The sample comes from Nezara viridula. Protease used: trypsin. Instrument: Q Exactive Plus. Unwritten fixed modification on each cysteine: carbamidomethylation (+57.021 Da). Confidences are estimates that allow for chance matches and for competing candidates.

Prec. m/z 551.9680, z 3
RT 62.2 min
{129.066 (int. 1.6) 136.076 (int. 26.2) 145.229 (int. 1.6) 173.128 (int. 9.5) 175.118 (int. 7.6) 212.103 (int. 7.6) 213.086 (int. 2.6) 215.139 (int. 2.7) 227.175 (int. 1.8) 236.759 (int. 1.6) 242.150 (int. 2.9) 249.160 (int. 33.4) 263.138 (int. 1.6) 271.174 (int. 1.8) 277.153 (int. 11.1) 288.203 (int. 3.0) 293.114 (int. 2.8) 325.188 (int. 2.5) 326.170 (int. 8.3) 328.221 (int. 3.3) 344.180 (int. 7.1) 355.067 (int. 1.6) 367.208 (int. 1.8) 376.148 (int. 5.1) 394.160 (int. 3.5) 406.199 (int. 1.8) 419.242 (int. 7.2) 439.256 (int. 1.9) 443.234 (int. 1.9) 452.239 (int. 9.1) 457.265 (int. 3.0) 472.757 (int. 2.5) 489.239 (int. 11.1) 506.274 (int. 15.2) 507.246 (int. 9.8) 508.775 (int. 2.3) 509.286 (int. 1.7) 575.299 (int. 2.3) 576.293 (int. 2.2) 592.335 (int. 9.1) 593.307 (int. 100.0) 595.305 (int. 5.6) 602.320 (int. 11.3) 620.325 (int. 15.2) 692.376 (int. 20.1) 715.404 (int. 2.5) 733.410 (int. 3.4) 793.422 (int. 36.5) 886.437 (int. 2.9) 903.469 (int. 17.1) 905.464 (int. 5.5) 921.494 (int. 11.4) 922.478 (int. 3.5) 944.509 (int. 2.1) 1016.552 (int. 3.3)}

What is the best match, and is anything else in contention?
{"LYETLIQTVSSMIR": "confident, 99%"}

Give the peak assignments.
m/z 593.307: y5
m/z 793.422: y7
m/z 249.160: a2
m/z 136.076: immonium Y
m/z 692.376: y6
m/z 903.469: y8-H2O
m/z 506.274: y4
m/z 620.325: b5
m/z 602.320: b5-H2O
m/z 489.239: b4-H2O
m/z 277.153: b2
m/z 507.246: b4
m/z 452.239: y8-H2O++
m/z 592.335: a5
m/z 326.170: internal ETL-H2O
m/z 175.118: y1
m/z 419.242: y3
m/z 344.180: internal ETL
m/z 376.148: internal YET-H2O
m/z 394.160: internal YET
m/z 733.410: b6
m/z 1016.552: y9-H2O
m/z 328.221: internal TLI
m/z 457.265: internal ETLI
m/z 288.203: y2
m/z 242.150: internal IQ
m/z 293.114: internal YE
m/z 215.139: internal TL
m/z 715.404: b6-H2O
m/z 508.775: y9-H2O++
m/z 575.299: y5-H2O
m/z 944.509: b8-H2O
m/z 406.199: b3
m/z 227.175: internal LI
m/z 271.174: y2-NH3

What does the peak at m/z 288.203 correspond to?
The peak at m/z 288.203 belongs to y2, i.e. the last 2 residues (IR), charge 1+.

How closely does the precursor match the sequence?
Expected m/z 551.9675; deviation +0.9 ppm.

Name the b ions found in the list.
b2, b3, b4, b5 and b6.